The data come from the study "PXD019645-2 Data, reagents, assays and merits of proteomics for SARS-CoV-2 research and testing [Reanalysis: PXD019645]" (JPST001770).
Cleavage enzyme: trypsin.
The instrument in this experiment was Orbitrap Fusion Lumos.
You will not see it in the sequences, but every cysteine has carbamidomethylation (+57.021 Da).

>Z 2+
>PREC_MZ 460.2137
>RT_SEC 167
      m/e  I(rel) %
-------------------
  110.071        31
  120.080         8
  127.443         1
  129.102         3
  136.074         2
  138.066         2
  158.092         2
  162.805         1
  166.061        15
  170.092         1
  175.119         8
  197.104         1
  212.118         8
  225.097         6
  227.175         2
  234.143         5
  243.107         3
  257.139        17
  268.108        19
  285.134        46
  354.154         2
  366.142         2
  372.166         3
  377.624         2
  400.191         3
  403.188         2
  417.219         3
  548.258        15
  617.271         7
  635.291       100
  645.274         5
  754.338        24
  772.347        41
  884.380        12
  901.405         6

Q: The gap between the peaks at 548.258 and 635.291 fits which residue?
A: Spacing 87.033 -> serine (S), residue mass 87.032.

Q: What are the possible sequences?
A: FHSMNQR
Assignment confidence: 99%

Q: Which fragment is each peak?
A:
635.291,y(5)
285.134,b(2)
772.347,y(6)
110.071,imm H
754.338,y(6)-H2O
257.139,a(2)
548.258,y(4)
175.119,y(1)
120.080,imm F
225.097,int. HS
417.219,y(3)
400.191,y(3)-NH3
243.107,int. NQ
372.166,b(3)
354.154,b(3)-H2O
158.092,y(1)-NH3
197.104,int. HS-CO

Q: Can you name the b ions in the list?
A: b2 and b3.